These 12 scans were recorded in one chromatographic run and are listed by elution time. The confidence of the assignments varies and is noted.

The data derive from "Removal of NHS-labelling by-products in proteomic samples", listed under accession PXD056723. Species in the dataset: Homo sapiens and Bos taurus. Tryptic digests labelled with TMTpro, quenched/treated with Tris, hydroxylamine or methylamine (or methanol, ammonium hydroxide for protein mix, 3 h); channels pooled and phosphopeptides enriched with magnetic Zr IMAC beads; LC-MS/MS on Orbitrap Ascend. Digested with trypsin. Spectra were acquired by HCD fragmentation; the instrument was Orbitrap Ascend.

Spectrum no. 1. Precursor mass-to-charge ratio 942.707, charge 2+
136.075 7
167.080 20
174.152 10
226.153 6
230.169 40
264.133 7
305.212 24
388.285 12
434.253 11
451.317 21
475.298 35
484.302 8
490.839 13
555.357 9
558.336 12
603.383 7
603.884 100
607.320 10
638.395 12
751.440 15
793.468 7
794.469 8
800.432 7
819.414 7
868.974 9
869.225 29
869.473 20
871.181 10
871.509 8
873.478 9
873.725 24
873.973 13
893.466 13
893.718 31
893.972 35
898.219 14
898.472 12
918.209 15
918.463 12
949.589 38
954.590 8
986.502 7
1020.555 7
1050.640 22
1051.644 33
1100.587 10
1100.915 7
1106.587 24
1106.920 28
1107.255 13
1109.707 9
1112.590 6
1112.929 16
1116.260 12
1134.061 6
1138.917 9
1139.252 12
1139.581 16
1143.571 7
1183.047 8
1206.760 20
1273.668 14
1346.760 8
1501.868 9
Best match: unidentified
Observed mass: 1883.399 Da

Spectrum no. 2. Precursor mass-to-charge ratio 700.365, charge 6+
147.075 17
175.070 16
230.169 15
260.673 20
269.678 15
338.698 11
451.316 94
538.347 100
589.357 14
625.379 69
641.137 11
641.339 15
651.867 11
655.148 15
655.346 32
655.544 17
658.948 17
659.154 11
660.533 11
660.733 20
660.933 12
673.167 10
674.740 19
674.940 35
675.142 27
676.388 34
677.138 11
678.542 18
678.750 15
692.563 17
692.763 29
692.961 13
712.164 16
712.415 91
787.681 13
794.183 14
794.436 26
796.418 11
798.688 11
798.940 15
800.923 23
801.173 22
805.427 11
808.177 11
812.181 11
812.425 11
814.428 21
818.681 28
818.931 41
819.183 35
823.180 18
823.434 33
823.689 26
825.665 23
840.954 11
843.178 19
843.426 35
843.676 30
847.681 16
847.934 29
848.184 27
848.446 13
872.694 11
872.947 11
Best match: no confident match
Observed mass: 4196.146 Da

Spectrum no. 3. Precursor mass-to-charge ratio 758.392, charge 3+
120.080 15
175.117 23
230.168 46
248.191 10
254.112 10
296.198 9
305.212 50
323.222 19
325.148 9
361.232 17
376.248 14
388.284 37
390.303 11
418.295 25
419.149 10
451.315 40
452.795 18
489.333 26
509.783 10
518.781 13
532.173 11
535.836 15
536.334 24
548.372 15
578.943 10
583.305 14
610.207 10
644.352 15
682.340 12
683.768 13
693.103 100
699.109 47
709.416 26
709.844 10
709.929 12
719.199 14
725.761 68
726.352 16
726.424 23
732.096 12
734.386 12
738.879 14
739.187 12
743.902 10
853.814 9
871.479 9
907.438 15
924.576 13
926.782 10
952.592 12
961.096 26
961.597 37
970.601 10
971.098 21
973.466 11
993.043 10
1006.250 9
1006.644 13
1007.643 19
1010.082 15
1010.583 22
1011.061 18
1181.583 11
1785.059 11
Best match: not identified
Observed mass: 2272.154 Da

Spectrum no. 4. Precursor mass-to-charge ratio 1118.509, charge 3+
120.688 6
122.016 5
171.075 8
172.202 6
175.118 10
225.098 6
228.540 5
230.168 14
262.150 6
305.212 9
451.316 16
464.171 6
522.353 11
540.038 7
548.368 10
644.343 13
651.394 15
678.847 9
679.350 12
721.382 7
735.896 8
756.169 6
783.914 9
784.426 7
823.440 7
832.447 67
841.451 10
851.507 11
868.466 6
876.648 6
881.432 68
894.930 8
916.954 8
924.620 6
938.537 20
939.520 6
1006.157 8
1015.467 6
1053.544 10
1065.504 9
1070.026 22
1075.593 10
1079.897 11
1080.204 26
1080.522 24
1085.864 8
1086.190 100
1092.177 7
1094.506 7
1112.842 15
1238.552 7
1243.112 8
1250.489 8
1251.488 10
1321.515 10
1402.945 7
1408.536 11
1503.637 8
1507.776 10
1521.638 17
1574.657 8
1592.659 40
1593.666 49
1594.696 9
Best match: no confident match
Observed mass: 3352.505 Da

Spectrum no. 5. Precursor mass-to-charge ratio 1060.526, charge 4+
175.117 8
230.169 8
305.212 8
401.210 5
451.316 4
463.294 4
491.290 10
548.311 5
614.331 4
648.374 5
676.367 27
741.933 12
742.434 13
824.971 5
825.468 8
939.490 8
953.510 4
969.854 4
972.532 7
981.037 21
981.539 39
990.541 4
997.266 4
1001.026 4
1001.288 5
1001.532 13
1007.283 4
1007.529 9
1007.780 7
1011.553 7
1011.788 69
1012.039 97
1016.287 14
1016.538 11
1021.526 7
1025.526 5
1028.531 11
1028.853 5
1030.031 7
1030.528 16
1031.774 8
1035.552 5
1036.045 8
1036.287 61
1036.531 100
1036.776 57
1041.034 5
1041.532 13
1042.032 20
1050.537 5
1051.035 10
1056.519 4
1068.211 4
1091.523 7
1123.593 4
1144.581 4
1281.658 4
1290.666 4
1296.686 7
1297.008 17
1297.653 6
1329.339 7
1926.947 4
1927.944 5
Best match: no peptide assigned
Observed mass: 4238.075 Da

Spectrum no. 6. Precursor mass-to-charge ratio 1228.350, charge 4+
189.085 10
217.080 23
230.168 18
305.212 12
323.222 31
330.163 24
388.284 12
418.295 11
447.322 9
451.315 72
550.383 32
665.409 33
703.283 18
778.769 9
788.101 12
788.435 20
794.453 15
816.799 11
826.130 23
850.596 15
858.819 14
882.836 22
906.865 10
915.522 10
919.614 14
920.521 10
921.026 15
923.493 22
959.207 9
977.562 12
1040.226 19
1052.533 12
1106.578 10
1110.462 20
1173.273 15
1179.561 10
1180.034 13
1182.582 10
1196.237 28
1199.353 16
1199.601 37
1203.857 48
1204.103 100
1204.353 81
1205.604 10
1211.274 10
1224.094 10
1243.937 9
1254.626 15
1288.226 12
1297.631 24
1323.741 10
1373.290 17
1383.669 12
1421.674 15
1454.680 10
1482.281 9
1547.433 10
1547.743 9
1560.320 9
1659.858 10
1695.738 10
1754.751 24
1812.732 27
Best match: unassigned
Observed mass: 4909.371 Da

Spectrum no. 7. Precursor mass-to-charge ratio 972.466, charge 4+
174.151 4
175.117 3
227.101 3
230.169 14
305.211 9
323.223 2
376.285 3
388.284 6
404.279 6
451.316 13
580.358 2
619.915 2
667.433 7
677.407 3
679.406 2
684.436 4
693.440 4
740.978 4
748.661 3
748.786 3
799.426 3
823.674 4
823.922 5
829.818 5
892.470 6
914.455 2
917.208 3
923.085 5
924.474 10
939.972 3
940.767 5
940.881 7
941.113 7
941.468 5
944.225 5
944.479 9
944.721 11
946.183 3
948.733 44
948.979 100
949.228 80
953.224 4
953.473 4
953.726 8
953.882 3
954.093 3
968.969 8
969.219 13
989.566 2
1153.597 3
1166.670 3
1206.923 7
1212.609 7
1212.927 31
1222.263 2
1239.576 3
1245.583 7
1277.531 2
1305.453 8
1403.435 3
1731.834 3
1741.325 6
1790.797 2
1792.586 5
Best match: none found
Observed mass: 3885.835 Da

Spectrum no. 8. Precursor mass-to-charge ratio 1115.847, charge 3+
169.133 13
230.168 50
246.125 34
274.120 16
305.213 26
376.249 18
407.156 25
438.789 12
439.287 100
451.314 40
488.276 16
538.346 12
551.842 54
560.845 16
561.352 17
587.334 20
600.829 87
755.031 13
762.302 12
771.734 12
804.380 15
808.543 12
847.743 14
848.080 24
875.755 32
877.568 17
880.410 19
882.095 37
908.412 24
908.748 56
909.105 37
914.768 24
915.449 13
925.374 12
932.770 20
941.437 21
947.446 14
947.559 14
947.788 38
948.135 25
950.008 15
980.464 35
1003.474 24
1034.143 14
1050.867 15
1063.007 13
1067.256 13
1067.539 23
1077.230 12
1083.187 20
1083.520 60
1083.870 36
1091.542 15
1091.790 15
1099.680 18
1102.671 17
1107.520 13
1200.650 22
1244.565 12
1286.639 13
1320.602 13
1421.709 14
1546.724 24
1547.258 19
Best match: unidentified
Observed mass: 3344.519 Da

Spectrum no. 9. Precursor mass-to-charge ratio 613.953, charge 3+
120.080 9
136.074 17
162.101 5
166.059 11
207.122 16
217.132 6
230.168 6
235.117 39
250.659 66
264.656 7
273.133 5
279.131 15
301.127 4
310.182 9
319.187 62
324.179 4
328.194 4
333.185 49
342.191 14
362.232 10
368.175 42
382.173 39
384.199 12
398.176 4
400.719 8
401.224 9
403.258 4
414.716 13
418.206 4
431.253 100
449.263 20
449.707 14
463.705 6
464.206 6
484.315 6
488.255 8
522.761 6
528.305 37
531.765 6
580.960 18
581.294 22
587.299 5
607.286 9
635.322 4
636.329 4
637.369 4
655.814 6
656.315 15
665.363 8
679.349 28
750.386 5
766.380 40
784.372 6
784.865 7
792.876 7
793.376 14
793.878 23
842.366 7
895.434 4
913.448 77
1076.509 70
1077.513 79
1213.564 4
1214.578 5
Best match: unknown
Observed mass: 1838.837 Da

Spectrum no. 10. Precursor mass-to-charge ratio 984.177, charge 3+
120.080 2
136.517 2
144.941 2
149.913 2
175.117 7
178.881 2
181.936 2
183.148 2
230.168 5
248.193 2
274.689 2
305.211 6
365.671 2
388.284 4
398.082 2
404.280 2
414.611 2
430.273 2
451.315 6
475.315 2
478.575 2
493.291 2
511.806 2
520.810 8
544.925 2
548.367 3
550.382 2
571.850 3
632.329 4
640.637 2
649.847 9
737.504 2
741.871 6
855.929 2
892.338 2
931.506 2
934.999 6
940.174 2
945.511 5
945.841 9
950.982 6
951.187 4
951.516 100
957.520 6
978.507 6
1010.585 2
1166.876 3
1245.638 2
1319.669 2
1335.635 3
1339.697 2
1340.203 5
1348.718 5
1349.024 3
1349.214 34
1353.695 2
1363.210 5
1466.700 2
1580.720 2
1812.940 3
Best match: no confident match
Observed mass: 2949.509 Da

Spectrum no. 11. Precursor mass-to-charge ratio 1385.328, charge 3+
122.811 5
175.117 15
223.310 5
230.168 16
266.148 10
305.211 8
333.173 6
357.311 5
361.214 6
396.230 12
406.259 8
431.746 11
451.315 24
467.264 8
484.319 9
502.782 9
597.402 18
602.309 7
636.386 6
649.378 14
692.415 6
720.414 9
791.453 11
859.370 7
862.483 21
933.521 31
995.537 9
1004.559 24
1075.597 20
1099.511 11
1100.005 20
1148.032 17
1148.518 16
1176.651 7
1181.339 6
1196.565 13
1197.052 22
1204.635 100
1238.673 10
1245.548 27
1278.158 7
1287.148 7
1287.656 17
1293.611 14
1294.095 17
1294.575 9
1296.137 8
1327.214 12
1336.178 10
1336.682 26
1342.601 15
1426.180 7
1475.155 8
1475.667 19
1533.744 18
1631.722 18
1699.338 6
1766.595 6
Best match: [Acetyl]-MSRGTMPQPEAWSGASC[Carbamidomethyl]TEK[TMTpro]PAWEAGAAAPEGGK[TMTpro]
Estimated confidence: 60%
Observed mass: 4152.962 Da
Peaks accounted for: y1 = 451.315; y5 = 791.453; y5(2+) = 396.230; y6 = 862.483; y6(2+) = 431.746; y7 = 933.521; y7(2+) = 467.264; y8 = 1004.559; y8(2+) = 502.782; cleaved tag = 305.211

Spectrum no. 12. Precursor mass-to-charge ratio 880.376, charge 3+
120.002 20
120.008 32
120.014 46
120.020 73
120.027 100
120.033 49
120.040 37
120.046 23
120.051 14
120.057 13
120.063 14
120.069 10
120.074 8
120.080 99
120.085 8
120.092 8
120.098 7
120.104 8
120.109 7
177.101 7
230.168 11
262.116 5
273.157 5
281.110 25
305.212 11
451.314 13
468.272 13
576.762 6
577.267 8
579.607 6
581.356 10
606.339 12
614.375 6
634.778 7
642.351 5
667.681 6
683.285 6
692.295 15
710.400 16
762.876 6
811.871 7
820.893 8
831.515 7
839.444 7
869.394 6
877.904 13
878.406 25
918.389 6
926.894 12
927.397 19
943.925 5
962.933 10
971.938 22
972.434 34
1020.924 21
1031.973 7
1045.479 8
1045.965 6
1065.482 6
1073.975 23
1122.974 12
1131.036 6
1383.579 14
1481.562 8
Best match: no confident match
Observed mass: 2638.106 Da